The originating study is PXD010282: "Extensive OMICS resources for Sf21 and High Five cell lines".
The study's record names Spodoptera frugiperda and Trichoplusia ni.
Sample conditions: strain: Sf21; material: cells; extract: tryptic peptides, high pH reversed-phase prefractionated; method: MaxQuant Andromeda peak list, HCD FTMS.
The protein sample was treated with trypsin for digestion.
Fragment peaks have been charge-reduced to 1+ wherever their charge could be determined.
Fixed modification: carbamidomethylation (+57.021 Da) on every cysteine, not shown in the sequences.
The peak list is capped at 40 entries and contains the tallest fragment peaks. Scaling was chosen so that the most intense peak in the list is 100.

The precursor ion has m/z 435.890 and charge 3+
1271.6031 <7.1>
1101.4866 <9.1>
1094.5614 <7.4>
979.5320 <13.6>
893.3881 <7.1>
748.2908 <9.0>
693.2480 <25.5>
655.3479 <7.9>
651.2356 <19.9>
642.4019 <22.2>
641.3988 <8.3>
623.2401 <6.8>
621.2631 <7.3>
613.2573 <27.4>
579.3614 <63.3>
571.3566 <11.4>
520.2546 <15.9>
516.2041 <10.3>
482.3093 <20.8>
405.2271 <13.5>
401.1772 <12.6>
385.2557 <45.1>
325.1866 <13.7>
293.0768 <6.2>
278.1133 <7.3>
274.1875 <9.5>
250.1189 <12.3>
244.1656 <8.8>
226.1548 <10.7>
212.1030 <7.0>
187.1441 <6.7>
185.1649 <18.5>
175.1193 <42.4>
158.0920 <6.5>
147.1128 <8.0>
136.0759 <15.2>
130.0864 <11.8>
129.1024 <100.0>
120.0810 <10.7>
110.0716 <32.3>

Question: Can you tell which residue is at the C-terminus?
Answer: R, that is, arginine.

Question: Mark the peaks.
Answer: y1 at 175.1193 | y3 at 385.2557 | y4 at 482.3093 | y5 at 579.3614 | y8 at 979.5320 | y9 at 1094.5614 | b2 at 212.1030 | y1-NH3 at 158.0920 | internal-DER at 401.1772 | internal-DERD at 516.2041 | internal-PDERD at 613.2573

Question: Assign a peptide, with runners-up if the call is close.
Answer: NPDERDPPPLR [0.99]